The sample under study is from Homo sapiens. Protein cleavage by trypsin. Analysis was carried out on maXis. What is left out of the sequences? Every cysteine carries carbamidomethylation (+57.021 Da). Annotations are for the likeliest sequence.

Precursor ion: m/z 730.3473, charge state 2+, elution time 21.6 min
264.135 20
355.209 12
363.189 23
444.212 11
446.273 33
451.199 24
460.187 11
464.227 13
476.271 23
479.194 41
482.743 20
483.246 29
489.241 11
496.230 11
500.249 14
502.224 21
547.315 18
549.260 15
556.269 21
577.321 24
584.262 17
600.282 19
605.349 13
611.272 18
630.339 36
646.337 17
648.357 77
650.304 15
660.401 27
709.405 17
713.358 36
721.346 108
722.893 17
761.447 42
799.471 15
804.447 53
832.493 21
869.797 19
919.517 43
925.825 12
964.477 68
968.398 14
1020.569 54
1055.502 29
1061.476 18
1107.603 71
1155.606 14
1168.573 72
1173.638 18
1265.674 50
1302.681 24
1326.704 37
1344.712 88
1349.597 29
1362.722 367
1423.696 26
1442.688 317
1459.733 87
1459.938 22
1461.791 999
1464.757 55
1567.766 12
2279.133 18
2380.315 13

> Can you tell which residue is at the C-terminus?
It is lysine (K).

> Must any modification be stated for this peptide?
Yes, the following: formylation on K6.

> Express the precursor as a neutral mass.
Taking the proton mass 1.00728 off the m/z and then multiplying by 2 gives 1458.680 Da.

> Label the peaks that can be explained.
264.14: a2, 363.19: y3, 476.27: y4, 479.19: b4-NH3, 482.74: y8++, 549.26: b9++, 577.32: y5, 584.26: b10-NH3++, 630.34: y6-H2O, 648.36: y6, 721.35: precursor-H2O++, 804.45: y7, 964.48: y8, 1168.57: y10

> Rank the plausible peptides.
1. QYGFCK[Formyl]ATLSEK - 0.90

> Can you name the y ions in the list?
y3, y4, y5, y6, y7, y8 and y10.

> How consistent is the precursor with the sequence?
Theory gives m/z 730.3479; the error is then -0.9 ppm.

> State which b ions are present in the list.
b9.